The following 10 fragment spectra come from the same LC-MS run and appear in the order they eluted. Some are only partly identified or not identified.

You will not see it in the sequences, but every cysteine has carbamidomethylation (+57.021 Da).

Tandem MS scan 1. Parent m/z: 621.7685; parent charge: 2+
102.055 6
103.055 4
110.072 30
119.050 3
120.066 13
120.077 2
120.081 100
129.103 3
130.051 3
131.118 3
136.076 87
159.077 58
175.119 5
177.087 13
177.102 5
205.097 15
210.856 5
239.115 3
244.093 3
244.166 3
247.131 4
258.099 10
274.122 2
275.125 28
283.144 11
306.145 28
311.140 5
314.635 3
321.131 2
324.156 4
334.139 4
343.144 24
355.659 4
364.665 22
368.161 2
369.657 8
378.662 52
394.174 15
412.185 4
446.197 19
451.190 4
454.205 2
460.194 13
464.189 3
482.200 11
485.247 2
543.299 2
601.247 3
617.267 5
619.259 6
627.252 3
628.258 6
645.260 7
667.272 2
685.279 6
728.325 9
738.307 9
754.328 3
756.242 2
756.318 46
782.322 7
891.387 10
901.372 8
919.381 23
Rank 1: HHHTDGAYFGT, probability 99%
Interpreted peaks: 102.06 y1-H2O, 110.07 imm(H), 120.07 y1, 120.08 imm(F), 136.08 imm(Y), 159.08 y2-H2O, 177.09 y2, 177.10 internal-FG-CO, 205.10 internal-FG, 239.12 internal-HT, 244.09 internal-DGA, 247.13 a2, 275.13 b2, 283.14 internal-YF-CO, 306.15 y3-H2O, 311.14 internal-YF, 314.64 b5²⁺, 324.16 y3, 334.14 b6-H2O²⁺, 343.14 b6²⁺, 368.16 internal-YFG, 369.66 b7-H2O²⁺, 378.66 b7²⁺, 394.17 b3-H2O, 412.19 b3, 451.19 b8-H2O²⁺, 460.19 b8²⁺, 628.26 b5, 667.27 b6-H2O, 685.28 b6, 728.33 a7, 738.31 b7-H2O, 756.32 b7, 891.39 a8, 901.37 b8-H2O, 919.38 b8

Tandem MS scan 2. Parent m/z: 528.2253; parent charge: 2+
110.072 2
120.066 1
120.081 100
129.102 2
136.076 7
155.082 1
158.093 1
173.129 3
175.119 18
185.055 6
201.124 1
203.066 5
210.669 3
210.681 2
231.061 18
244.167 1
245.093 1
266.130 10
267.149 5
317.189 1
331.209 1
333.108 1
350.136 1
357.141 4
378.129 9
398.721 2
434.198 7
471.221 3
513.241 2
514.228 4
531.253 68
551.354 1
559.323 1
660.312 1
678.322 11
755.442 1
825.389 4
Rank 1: DDFFPGSDR, probability 99%
Interpreted peaks: 120.08 imm(F), 155.08 internal-PG, 158.09 y1-NH3, 175.12 y1, 203.07 a2, 231.06 b2, 266.13 y5²⁺, 350.14 a3, 357.14 internal-PGSD, 378.13 b3, 434.20 y4, 513.24 y5-H2O, 514.23 y5-NH3, 531.25 y5, 660.31 y6-H2O, 678.32 y6, 825.39 y7

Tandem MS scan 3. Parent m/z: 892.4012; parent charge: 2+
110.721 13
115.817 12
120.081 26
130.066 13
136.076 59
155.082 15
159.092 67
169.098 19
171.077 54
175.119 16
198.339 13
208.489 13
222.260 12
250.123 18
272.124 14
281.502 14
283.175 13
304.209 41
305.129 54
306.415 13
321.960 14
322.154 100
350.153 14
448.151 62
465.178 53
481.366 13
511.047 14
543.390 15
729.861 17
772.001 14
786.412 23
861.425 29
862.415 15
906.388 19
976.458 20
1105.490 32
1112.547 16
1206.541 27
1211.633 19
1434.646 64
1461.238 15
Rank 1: WYDLTEDGTRPQAMT, probability 90%
Interpreted peaks: 136.08 imm(Y), 159.09 imm(W), 322.15 a2, 350.15 b2, 465.18 b3, 861.43 y8, 976.46 y9, 1105.49 y10, 1206.54 y11, 1434.65 y13

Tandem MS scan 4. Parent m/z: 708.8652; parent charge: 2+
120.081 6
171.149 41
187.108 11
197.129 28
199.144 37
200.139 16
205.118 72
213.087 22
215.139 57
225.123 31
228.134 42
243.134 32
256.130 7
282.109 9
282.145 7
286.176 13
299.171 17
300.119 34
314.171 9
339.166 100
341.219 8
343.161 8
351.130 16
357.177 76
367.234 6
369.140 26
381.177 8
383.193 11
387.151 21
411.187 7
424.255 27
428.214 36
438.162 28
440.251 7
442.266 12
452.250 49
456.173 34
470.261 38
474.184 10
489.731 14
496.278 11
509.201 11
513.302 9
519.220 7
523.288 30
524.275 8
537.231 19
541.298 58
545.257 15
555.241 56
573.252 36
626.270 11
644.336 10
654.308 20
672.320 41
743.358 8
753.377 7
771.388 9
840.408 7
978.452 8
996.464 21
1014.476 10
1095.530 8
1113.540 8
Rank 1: EINLAPDSSSVVVS, probability 99%
Interpreted peaks: 171.15 internal-VV-CO, 187.11 y2-H2O, 199.14 internal-VV, 200.14 internal-IN-CO, 205.12 y2, 213.09 internal-PD, 215.14 a2, 225.12 b2-H2O, 228.13 internal-IN, 243.13 b2, 282.11 internal-PDS-H2O, 286.18 y3-H2O, 299.17 internal-NLA, 300.12 internal-PDS, 339.17 b3-H2O, 341.22 internal-INL, 357.18 b3, 387.15 internal-PDSS, 442.27 a4, 452.25 b4-H2O, 470.26 b4, 474.18 internal-PDSSS, 513.30 a5, 523.29 b5-H2O, 524.28 b5-NH3, 541.30 b5, 573.25 internal-PDSSSV, 753.38 b7, 840.41 b8, 996.46 b10-H2O, 1014.48 b10, 1095.53 b11-H2O, 1113.54 b11

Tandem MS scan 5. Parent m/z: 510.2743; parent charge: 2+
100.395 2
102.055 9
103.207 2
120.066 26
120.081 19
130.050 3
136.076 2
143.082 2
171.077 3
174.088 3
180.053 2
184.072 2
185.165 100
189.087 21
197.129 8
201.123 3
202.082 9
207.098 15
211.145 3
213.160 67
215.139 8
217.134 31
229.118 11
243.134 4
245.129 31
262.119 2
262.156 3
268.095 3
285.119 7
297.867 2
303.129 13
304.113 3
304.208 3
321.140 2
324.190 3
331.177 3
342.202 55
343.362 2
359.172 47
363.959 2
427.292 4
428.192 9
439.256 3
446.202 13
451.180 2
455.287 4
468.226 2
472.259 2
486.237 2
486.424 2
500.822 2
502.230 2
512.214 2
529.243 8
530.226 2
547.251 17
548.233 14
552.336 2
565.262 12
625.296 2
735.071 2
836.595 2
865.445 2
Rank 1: IVEIPFNST, probability 99%
Interpreted peaks: 102.06 y1-H2O, 120.07 y1, 120.08 imm(F), 174.09 internal-NS-CO, 184.07 internal-NS-H2O, 185.17 a2, 189.09 y2-H2O, 201.12 internal-VE-CO, 202.08 internal-NS, 207.10 y2, 211.15 internal-IP, 213.16 b2, 215.14 internal-EI-CO, 217.13 internal-PF-CO, 229.12 internal-VE, 243.13 internal-EI, 245.13 internal-PF, 262.12 internal-FN, 303.13 y3-H2O, 304.11 y3-NH3, 321.14 y3, 324.19 b3-H2O, 342.20 b3, 359.17 internal-PFN, 427.29 a4, 439.26 internal-VEIP, 446.20 internal-PFNS, 451.18 y4-NH3, 455.29 b4, 472.26 internal-IPFN, 547.25 y5-H2O, 548.23 y5-NH3, 552.34 b5, 565.26 y5

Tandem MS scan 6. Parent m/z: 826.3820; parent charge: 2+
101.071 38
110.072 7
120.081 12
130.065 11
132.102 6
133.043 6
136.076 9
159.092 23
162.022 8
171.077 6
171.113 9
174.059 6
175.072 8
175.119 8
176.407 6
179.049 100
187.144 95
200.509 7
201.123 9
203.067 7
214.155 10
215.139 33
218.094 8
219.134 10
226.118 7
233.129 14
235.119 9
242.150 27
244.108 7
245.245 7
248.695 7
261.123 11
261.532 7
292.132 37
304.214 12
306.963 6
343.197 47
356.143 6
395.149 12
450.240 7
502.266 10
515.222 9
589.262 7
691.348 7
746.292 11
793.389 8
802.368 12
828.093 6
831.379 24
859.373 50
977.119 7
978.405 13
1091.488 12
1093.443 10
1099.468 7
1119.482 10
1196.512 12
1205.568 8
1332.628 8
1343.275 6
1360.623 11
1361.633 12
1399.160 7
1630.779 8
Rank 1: GRADDCALPYLGAIC, probability 90%
Interpreted peaks: 133.04 imm(C(cam)), 136.08 imm(Y), 179.05 y1, 242.15 internal-LGA, 292.13 y2, 502.27 internal-PYLGA, 515.22 b5, 746.29 b7, 793.39 y7, 831.38 a8, 859.37 b8, 1091.49 a10, 1119.48 b10, 1332.63 a13, 1360.62 b13, 1361.63 b13 isotope

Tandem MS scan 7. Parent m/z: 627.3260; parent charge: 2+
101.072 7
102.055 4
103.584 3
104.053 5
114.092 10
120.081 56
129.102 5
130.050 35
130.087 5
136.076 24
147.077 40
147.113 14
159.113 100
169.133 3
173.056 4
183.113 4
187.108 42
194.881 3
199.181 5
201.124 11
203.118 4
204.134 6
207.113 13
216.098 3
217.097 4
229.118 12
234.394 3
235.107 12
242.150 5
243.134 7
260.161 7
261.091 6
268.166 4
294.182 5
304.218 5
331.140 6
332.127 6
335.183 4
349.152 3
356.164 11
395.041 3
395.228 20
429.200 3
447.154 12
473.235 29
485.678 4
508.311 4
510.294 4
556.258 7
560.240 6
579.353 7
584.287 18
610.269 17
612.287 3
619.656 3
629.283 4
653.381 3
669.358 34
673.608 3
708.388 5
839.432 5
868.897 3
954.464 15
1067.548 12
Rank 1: SVLDMEAITFK, probability 99%
Interpreted peaks: 102.06 imm(E), 104.05 imm(M), 120.08 imm(F), 129.10 y1-H2O, 130.09 y1-NH3, 147.11 y1, 159.11 a2, 187.11 b2, 201.12 internal-LD-CO, 229.12 internal-LD, 261.09 internal-ME, 294.18 y2, 332.13 internal-MEA, 395.23 y3, 447.15 internal-DMEA, 508.31 y4, 579.35 y5, 708.39 y6, 839.43 y7, 954.46 y8, 1067.55 y9

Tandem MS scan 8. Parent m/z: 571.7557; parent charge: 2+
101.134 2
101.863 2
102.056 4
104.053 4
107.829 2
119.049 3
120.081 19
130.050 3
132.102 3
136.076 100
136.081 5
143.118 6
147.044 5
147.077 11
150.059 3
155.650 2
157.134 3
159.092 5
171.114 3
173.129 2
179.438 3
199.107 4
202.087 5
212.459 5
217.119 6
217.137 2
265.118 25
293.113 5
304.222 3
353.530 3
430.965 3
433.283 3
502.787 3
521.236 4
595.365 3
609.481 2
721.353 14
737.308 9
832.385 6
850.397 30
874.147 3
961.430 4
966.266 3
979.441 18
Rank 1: EYEISM[Oxidation]LNQ, probability 80% / YEEISM[Oxidation]LNQ, probability 10%
These differ by one swap of neighbours.
Interpreted peaks, taking the likeliest candidate: 102.06 a1, 104.05 imm(M), 130.05 y1-NH3, 136.08 imm(Y), 147.08 y1, 265.12 a2, 293.11 b2, 521.24 y4, 721.35 y6, 832.39 y7-H2O, 850.40 y7

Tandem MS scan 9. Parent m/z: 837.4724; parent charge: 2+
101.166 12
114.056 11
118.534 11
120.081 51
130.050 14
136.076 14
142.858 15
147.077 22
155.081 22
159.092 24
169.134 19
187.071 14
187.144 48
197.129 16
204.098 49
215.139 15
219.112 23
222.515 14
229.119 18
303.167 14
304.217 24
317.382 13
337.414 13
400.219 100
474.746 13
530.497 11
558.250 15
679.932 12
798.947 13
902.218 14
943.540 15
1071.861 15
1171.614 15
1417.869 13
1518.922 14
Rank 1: FALPSPQHILGLPVGQ, probability 75%
Interpreted peaks: 120.08 imm(F), 130.05 y1-NH3, 147.08 y1, 187.07 y2-NH3, 204.10 y2, 219.11 b2, 303.17 y3, 400.22 y4

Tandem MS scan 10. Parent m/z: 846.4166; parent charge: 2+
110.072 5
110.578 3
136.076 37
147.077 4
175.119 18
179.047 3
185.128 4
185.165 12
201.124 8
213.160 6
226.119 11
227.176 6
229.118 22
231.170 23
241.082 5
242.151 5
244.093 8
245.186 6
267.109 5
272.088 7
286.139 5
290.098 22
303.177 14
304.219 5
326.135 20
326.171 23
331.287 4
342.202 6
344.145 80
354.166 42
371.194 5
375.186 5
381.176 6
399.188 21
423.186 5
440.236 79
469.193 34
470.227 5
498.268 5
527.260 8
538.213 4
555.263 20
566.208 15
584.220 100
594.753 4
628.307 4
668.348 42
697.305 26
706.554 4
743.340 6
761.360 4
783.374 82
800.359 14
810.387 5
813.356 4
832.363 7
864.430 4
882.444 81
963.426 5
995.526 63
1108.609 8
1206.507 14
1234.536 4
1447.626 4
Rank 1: HEFLTDGYQDLGAIL, probability 85%
Interpreted peaks: 110.07 imm(H), 136.08 imm(Y), 227.18 y2-H2O, 245.19 y2, 267.11 b2, 527.26 b4, 594.75 b10-H2O²⁺, 628.31 b5, 743.34 b6, 800.36 b7, 963.43 b8, 1206.51 b10, 1447.63 b13

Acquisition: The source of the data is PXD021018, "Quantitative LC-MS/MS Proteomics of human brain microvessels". The origin of the sample is Homo sapiens. Label-free quantitative proteomics of microvessels isolated from human brain samples to measure drug-metabolizing enzymes, transporters and other proteins for use in physiologically based pharmacokinetic models. The samples are individual donor brains. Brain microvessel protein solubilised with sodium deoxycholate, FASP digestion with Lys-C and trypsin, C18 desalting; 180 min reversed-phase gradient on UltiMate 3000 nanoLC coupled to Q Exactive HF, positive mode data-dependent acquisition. The sample: material: brain microvessels; extract: tryptic peptides (FASP). Proteolytic enzyme: trypsin. The peptide ions were fragmented by HCD; the mass spectrometer was Q Exactive HF.